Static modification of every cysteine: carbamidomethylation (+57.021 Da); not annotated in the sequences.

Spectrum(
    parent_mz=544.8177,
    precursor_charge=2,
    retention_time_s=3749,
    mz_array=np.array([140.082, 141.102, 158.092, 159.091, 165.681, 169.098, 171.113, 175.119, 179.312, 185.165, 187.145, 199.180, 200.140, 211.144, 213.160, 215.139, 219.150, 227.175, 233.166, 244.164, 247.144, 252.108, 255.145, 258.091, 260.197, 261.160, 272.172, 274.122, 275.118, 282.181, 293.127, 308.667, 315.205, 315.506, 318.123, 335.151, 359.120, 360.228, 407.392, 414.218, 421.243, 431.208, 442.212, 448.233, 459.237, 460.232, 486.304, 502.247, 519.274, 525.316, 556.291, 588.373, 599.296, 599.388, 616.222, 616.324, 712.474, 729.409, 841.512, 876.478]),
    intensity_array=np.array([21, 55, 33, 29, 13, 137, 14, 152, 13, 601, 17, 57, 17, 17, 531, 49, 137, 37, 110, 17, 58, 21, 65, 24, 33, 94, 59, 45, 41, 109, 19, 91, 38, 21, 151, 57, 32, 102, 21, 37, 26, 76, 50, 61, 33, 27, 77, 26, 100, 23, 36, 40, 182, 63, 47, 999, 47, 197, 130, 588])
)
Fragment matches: 175.12: y1+ +R | 335.15: y2+ +C | 448.23: y3+ +L | 519.27: y4+ +A | 616.32: y5+ +P | 308.67: y5++ | 729.41: y6+ +L | 876.48: y7+ +F | 213.16: b2+ +VI | 360.23: b3+ +F | 158.09: y1-NH3+ | 318.12: y2-NH3+ | 431.21: y3-NH3+ | 502.25: y4-NH3+ | 599.30: y5-NH3+ | 185.17: a2+ | 141.10: int PA-CO | 169.10: int PA | 211.14: int LP | 233.17: int IF-CO | 261.16: int IF | 274.12: int LC | 282.18: int LPA | 442.21: int PALC
Peptide matches: {"VIFLPALCR": "99%"}
Modified residues: only the fixed ones | Molecular formula: C51H85N13O11S | Calculated monoisotopic mass: 1087.6212 Da | Mass error: -0.3 ppm | Explained intensity: 76% | Cleavages seen: 7 of 8 | Source protein: 60S ribosomal protein L8 (MMYC01_206760, A0A175VVQ7) | Cleavage: one end was not made by the enzyme

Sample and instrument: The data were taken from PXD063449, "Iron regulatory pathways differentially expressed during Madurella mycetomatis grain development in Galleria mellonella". The analysed material came from Madurella mycetomatis. Conditions of this sample: strain: MM55; material: mycelia; treatment: iron limitation; time: 7 days; medium: iron-deplete yeast nitrogen base with glucose and glutamine, pH 6.5; extract: SDS lysate, FASP tryptic digest. The protease here was trypsin. Acquisition: HCD on Q Exactive.